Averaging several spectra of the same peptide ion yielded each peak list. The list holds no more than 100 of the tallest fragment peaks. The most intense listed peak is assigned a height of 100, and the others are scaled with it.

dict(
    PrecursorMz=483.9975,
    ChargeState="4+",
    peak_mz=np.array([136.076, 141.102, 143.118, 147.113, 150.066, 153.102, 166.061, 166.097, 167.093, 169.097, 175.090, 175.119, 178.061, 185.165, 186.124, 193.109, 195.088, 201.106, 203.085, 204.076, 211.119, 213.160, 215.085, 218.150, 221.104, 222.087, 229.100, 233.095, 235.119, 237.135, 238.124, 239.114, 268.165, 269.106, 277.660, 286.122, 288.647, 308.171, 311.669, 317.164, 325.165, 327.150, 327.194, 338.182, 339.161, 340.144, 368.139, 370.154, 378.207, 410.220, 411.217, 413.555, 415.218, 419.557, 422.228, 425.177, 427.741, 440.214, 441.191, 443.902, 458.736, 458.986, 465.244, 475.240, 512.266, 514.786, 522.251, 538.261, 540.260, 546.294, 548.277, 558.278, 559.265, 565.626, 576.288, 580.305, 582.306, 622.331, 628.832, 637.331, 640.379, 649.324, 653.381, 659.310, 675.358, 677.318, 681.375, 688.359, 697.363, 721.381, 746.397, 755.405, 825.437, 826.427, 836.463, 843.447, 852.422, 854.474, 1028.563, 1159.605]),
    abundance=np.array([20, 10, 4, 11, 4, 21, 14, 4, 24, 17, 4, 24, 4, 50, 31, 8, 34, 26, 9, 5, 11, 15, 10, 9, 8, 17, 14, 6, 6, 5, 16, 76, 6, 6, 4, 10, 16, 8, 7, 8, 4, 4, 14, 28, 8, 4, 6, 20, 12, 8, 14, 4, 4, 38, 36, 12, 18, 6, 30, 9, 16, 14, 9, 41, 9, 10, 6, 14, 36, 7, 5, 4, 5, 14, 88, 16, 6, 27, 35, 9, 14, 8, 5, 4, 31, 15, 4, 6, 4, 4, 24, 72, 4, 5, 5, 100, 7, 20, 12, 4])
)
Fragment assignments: y_1 (175.119) | y_2 (338.182) | y_3 (475.240) | y_3^2 (238.124) | y_4 (576.288) | y_4^2 (288.647) | y_5 (675.358) | y_6 (746.397) | y_7 (843.447) | y_7^2 (422.228) | y_9 (1028.563) | y_9^2 (514.786) | y_10 (1159.605) | y_10^2 (580.305) | y_11^2 (628.832) | y_11^3 (419.557) | y_12^2 (697.363) | y_12^3 (465.244) | y_15^3 (565.626) | y_16^4 (458.736) | b_2 (239.114) | b_3 (370.154) | b_4 (441.191) | b_5 (540.260) | b_6 (677.318) | b_6^2 (339.161) | y_4-H2O (558.278) | y_4-NH3 (559.265) | y_7-H2O (825.437) | y_7-NH3 (826.427) | y_12-H2O^2 (688.359) | b_5-H2O (522.251) | b_6-H2O (659.310) | a_2 (211.119) | a_5 (512.266) | a_6 (649.324) | internal-PA-CO (141.102) | internal-PA (169.097) | internal-MA-CO (175.090) | internal-GK (186.124) | internal-PM-CO (201.106) | internal-MA (203.085) | internal-PM (229.100) | internal-HP (235.119) | internal-VH (237.135) | internal-PAV (268.165) | internal-HM (269.106) | internal-PMG (286.122) | internal-AVH (308.171) | internal-MGK (317.164) | internal-HMA (340.144) | internal-PMGKPA (582.306) | immonium Y (136.076) | y_16^4+i (458.986)
Ranking:
- THMAVHPMGKPAVTHYR: secure
Formula: C85H133N27O21S2
Theoretical neutral mass: 1931.9611 Da
Intensity explained: 64%
Species: Escherichia coli

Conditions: Biological source: Escherichia coli. Frag. method: HCD.